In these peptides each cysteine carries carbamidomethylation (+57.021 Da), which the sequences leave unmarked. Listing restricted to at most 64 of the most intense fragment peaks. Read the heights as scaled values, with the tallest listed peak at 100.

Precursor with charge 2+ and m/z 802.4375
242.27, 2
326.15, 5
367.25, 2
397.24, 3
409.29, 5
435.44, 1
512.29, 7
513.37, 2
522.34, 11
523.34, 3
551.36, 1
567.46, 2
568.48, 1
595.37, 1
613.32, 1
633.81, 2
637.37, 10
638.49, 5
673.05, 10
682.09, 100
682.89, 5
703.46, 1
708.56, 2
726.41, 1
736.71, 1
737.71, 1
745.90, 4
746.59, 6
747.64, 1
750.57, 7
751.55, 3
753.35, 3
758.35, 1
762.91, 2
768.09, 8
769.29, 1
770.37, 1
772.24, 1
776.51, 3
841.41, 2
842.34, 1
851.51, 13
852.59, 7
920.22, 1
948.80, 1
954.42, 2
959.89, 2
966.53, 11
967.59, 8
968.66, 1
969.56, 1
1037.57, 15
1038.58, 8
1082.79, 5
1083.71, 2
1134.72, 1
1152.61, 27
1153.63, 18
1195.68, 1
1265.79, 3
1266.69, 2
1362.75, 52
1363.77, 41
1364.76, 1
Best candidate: LKPIDADTIDIYAR
Confidence: secure
Alternative assignments: none
Mods: none
Formula: C72H118N18O23
Error: -0.8 ppm
Intensity explained: 80%
Bond coverage: 11 of 13
Neutral mass: 1602.860 Da
Assignments: y3+ = 409.29 | y4+ = 522.34 | y5+ = 637.37 | y6+ = 750.57 | y7+ = 851.51 | y8+ = 966.53 | y9+ = 1037.57 | y10+ = 1152.61 | y11+ = 1265.79 | y12+ = 1362.75 | y12++ = 682.09 | y13++ = 745.90 | b7+ = 753.35 | b10+ = 1082.79 | b11+ = 1195.68 | y12-H2O++ = 673.05 | y4+ 13C = 523.34 | y6+ 13C = 751.55 | y7+ 13C = 852.59 | y9+ 13C = 1038.58 | b10+ 13C = 1083.71 | y10+ 13C = 1153.63 | y11+ 13C = 1266.69 | y12+ 13C = 1363.77

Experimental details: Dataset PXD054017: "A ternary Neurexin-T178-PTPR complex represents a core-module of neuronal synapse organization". The study covers Mus musculus and Rattus norvegicus. Experimental condition: material: brain membrane fraction; treatment: affinity purification with anti-GBRA1; method: Orbitrap Elite, CID top10. Digest: trypsin. Fragment tolerance: 0.5 m/z.